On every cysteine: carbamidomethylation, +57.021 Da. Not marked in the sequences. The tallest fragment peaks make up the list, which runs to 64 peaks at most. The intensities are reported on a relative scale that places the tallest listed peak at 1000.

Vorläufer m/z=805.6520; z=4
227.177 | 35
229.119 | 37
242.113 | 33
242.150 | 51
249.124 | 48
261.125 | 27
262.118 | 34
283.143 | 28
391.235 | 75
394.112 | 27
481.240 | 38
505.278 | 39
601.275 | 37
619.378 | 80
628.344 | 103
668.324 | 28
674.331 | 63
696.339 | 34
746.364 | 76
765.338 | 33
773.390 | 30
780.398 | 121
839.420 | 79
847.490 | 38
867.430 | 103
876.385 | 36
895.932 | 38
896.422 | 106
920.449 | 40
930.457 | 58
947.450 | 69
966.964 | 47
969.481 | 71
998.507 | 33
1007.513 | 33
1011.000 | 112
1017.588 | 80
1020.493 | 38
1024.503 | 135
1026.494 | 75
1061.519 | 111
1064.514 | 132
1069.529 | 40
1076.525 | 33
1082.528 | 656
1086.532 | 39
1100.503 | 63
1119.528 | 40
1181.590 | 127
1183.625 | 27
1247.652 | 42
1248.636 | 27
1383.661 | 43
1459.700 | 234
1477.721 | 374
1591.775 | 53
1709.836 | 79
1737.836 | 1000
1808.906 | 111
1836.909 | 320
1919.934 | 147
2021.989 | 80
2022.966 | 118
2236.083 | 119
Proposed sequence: ERNTFRPSFPASSPYVTTVGGTSFQNPFK
Chance of being right: 90%
Mods: none
Elemental formula: C146H215N39O44
Theoretical neutral mass: 3218.5785 Da
Error: +0.1 ppm
Explained intensity: 62%
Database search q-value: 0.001
Neutral mass: 3218.579 Da
Residues the ladder does not order: R2-S13, P14-Y15, G20-T22, F24-Q25, P27-K29
Peak identities: [(391.235, "y3"), (505.278, "y4"), (780.398, "y6"), (867.430, "y7"), (1082.528, "y10"), (1181.590, "y11"), (773.390, "y28++++"), (1477.721, "b13"), (1737.836, "b15"), (1836.909, "b16"), (969.481, "b17++"), (1069.529, "b19++"), (1064.514, "y10-H2O"), (1459.700, "b13-H2O"), (1919.934, "b17-H2O"), (2021.989, "b18-NH3"), (1011.000, "b18-H2O++"), (1709.836, "a15"), (1808.906, "a16"), (249.124, "TF internal"), (261.125, "PY internal")]

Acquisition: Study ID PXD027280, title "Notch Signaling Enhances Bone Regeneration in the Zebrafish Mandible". Origin (species): Danio rerio. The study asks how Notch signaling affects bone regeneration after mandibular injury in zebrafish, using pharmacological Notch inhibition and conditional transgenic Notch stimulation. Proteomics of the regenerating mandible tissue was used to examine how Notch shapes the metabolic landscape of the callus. Sample details: material: regenerating mandible tissue. Proteolysis: trypsin. Measured on Q Exactive HF. The software merged each recognised isotope cluster into one peak at charge 1.